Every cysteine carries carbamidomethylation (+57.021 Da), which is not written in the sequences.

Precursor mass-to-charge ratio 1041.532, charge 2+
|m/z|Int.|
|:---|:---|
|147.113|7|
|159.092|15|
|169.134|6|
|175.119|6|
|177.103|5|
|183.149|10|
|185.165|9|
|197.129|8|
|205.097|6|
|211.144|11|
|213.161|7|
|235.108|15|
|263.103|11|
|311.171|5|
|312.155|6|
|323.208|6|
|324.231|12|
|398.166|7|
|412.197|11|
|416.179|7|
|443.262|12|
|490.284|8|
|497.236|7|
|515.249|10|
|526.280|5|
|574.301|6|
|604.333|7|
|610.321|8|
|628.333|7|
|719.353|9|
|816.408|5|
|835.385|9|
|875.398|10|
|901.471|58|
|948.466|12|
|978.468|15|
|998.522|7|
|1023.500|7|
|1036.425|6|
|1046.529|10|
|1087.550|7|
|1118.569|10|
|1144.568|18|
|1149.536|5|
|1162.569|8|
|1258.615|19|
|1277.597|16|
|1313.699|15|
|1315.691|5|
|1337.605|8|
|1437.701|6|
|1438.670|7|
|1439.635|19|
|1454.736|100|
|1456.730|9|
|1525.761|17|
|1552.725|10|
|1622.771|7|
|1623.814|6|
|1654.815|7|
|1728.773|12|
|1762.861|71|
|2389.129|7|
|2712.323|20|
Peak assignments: 1454.74 is y12, 901.47 is y7, 1258.62 is y10, 1144.57 is y9, 1525.76 is y13, 159.09 is imm(W), 412.20 is int(PWQ), 719.35 is y12-NH3 2+, 185.17 is a2, 610.32 is b7-H2O, 490.28 is y4, 1654.82 is y14, 213.16 is b2, 1087.55 is y8, 628.33 is b7, 1437.70 is y12-NH3, 175.12 is y1, 311.17 is int(PVN)
Proposed peptides:
1. IVGGTEAPVNGWPWQAMLR - 0.99
Chemical formula: C95H144N26O25S; Monoisotopic mass: 2081.0517 Da; Explained intensity: 40%; Bonds covered: 10 of 18; Measured neutral mass: 2081.049 Da; Order taken from the database: I1-V2, G3-T5, P8-V9, P13-Q15, A16-L18

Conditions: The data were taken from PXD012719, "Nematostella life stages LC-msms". Species: Nematostella vectensis. Proteins were digested with trypsin. The peptides were measured on Q Exactive. Fragments with a clear isotope pattern were recalculated as singly charged ions.